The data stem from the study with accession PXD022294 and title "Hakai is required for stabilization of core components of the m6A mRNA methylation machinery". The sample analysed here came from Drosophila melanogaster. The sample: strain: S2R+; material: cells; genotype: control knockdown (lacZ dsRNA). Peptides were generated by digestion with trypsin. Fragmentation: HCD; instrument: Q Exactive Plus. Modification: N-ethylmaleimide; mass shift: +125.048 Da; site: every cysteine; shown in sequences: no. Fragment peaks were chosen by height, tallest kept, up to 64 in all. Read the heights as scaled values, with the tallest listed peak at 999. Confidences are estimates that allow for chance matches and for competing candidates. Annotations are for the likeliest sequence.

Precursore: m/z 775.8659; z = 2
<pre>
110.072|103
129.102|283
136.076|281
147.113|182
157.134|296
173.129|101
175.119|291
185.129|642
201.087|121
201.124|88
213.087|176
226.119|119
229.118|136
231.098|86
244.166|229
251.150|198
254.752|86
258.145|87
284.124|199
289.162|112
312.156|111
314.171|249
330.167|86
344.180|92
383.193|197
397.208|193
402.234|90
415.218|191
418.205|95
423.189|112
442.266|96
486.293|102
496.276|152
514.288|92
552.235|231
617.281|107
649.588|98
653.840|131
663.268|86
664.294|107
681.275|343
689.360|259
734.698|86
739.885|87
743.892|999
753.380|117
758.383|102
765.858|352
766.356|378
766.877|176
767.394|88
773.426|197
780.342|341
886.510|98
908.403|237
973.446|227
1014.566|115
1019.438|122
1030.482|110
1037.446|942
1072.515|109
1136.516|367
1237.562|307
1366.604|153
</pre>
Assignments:
129.102 y1-H2O
147.113 y1
157.134 a2
173.129 internal TV-CO
185.129 b2
201.087 internal AE
201.124 internal TV
213.087 internal ET-H2O
229.118 internal VE
231.098 internal ET
258.145 y2-H2O
312.156 internal ETV-H2O
314.171 b3
330.167 internal ETV
397.208 b4-H2O
415.218 b4
423.189 y3
486.293 a5
496.276 b5-H2O
514.288 b5
552.235 y4
617.281 y5-CH4SO
663.268 y5-H2O
681.275 y5
753.380 b7-H2O
780.342 y6
908.403 y7
973.446 y8-CH4SO
1019.438 y8-H2O
1037.446 y8
1072.515 y9-CH4SO
1136.516 y9
1237.562 y10
1366.604 y11
Sequence: IAETVEQVEEM[Oxidation]Q[Deamidated]K - 0.99
PTMs: oxidation on M11 and deamidation on Q12
Elemental formula: C64H107N15O27S
Calculated mass: 1549.7182 Da
Explained intensity: 56%
Bonds covered: 10 of 12
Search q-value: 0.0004
Protein's organism: Drosophila melanogaster
Observed mass: 1549.717 Da